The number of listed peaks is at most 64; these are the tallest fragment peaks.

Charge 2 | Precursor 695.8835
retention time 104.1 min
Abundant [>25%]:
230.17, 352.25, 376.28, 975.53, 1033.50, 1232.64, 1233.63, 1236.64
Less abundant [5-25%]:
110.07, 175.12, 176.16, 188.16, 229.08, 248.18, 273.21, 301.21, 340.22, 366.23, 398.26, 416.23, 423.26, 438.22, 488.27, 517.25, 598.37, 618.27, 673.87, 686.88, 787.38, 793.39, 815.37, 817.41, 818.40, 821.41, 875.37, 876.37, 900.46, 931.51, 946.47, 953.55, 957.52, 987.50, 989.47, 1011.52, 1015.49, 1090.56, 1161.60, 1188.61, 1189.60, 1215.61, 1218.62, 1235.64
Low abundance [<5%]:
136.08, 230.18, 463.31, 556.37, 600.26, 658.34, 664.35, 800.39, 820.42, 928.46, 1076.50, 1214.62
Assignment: [TMT6plex]-ADFTEISK[TMT6plex], carrying a sodium ion in place of a proton (+21.982 Da) at an undetermined site
How sure: high, 90%
Neutral mass: 1389.752 Da
Annotated peaks: 230.17: tag ion, 273.21: a1, 301.21: b1, 376.28: y1, 416.23: b2, 463.31: y2, 488.27: y6++, 664.35: b4, 686.88: precursor-H2O++, 787.38: a5, 815.37: b5, 900.46: a6, 928.46: b6, 957.52: y6-H2O, 975.53: y6, 987.50: a7, 1015.49: b7, 1090.56: y7

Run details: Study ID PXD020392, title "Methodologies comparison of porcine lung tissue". Source organism: Sus scrofa domesticus. Sample conditions: material: lung tissue; tmt mix: control and hydrogen sulfide inhalation lung samples; fraction: fraction 4. The enzyme used for digestion was trypsin. Acquired on Orbitrap Fusion Lumos with HCD.